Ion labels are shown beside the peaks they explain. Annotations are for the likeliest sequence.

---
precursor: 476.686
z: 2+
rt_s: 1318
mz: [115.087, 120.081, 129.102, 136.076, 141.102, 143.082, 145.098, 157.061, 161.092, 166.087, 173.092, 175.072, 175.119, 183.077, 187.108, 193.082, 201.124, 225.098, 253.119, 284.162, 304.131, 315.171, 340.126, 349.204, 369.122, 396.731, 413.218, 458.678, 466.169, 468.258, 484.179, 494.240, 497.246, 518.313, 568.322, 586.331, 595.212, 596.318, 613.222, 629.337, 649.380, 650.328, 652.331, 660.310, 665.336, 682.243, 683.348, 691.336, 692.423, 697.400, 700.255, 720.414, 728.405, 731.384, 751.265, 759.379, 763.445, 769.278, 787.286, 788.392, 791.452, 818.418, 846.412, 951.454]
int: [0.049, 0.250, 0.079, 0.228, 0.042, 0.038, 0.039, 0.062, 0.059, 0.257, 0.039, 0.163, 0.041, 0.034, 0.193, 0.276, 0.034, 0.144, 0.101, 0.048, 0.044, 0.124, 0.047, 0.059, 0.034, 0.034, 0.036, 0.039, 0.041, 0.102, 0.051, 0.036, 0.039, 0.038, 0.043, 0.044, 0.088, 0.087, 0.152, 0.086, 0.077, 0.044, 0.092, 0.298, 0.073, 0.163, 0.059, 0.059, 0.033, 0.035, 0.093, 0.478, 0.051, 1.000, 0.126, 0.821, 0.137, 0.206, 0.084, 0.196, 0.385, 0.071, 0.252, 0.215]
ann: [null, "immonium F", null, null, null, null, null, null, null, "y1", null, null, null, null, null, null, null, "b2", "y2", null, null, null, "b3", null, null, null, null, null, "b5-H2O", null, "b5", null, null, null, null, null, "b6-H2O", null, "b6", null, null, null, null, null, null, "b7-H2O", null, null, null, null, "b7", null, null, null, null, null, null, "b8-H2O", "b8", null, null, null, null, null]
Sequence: SHDGSESSF
How sure: very high
Calculated monoisotopic mass: 951.3570 Da | Intensity explained: 20% | Bond coverage: 6 of 8 | From protein: Lymphocyte antigen 75 (LY75, O60449) | Location: 1458-1466 | Observed mass: 951.357 Da

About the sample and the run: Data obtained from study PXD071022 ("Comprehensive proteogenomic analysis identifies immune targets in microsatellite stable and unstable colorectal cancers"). This one is from Homo sapiens. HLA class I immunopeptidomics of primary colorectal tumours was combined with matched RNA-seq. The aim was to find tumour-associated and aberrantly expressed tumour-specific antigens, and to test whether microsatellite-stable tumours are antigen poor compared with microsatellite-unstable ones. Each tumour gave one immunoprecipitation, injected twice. The sample: material: primary tumor tissue (colon); clinical group: colorectal adenocarcinoma; extract: HLA class I peptides (W6/32 immunoprecipitation). These peptides were analyzed without prior protease digestion. Instrument: Orbitrap Ascend.